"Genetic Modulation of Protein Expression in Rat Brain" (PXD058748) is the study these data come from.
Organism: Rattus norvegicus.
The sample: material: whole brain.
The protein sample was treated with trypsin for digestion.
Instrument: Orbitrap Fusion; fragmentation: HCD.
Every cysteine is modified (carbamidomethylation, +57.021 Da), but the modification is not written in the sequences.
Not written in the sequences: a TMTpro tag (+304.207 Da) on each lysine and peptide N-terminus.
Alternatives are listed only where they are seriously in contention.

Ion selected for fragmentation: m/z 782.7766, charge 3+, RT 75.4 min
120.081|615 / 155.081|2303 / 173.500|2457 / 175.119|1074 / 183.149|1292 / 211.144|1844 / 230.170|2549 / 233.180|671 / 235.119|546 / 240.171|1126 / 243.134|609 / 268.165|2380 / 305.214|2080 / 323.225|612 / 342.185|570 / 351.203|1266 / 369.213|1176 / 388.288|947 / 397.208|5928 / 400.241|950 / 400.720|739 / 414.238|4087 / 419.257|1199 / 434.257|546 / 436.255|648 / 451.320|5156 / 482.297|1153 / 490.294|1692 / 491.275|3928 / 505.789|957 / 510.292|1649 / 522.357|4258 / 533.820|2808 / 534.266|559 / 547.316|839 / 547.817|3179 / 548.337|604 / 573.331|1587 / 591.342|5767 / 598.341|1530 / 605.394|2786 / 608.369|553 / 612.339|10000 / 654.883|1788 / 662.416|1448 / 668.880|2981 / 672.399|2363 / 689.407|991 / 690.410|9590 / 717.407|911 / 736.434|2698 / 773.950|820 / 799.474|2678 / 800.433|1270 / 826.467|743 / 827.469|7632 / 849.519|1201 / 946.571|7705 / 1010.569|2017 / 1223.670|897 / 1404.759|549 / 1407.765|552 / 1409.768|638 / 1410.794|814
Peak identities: 451.320 y1, 522.357 y2, 800.433 y4, 400.720 y4^2, 1010.569 y6, 505.789 y6^2, 419.257 b1, 490.294 b2, 591.342 b3, 690.410 b4, 827.469 b5, 414.238 b5^2, 491.275 b7^2, 547.817 b8^2, 1223.670 b9, 612.339 b9^2, 668.880 b10^2, 717.407 b11^2, 773.950 b12^2, 736.434 y4-CH4SO, 849.519 y5-CH4SO, 946.571 y6-CH4SO, 573.331 b3-H2O, 672.399 b4-H2O, 662.416 a4, 799.474 a5, 155.081 int(PG), 183.149 int(LP-CO), 211.144 int(LP), 235.119 int(HP), 243.134 int(LE), 268.165 int(PGL), 397.208 int(PGLE), 510.292 int(PGLEL), 305.214 intact tag
Match: NATVHPGLELPLM[Oxidation]MAK (confidence 0.50); or NATVHPGLELPLMM[Oxidation]AK (confidence 0.45)
These differ only in where the modification sits.
Protein: Phosphoribosyl pyrophosphate synthase-associated protein 1 (Prpsap1, Q63468) | Protein's organism: Rattus norvegicus